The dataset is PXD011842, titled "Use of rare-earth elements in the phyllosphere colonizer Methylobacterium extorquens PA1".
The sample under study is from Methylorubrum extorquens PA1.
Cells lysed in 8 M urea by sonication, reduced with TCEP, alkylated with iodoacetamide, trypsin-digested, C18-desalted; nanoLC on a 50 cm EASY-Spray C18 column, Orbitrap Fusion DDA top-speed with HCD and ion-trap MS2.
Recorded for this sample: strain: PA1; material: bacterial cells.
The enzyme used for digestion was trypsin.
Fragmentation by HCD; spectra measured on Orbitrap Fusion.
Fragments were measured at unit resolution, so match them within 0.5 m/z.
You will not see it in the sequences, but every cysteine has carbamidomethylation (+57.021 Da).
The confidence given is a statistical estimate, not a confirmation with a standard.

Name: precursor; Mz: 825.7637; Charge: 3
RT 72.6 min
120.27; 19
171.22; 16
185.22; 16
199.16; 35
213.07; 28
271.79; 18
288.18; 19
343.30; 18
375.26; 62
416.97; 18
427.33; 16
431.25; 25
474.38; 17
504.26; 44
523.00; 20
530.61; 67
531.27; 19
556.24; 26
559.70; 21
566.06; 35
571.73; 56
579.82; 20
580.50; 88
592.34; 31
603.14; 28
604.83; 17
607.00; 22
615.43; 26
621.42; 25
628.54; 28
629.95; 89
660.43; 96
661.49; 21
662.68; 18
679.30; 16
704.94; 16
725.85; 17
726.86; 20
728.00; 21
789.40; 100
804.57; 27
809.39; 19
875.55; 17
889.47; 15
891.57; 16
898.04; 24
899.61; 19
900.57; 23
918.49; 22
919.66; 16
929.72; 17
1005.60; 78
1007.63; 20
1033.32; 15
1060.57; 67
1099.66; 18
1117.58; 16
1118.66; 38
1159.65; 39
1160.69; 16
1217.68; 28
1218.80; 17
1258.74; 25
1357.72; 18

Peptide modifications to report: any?
No, none to report.

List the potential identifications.
FIRDVENGEVVVISEEGVESIR, very strong

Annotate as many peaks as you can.
| m/z | ion |
|---|---|
| 789.40 | y7 |
| 660.43 | y6 |
| 629.95 | b11 2+ |
| 580.50 | b10 2+ |
| 1005.60 | y9 |
| 1060.57 | b9 |
| 375.26 | y3 |
| 504.26 | y4 |
| 1159.65 | b10 |
| 1118.66 | y10 |
| 1217.68 | y11 |
| 1258.74 | b11 |
| 918.49 | y8 |
| 661.49 | y6 M+1 |
| 899.61 | b16-H2O 2+ |
| 288.18 | y2 |
| 1357.72 | b12 |
| 1218.80 | y11 M+1 |
| 919.66 | y8 M+1 |
| 1160.69 | b10 M+1 |
| 679.30 | b12 2+ |

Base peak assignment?
Ion: y7. m/z: 789.40. Corresponds to the last 7 residues (EGVESIR), charge 1+.

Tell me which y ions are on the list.
y2, y3, y4, y6, y7, y8, y9, y10 and y11.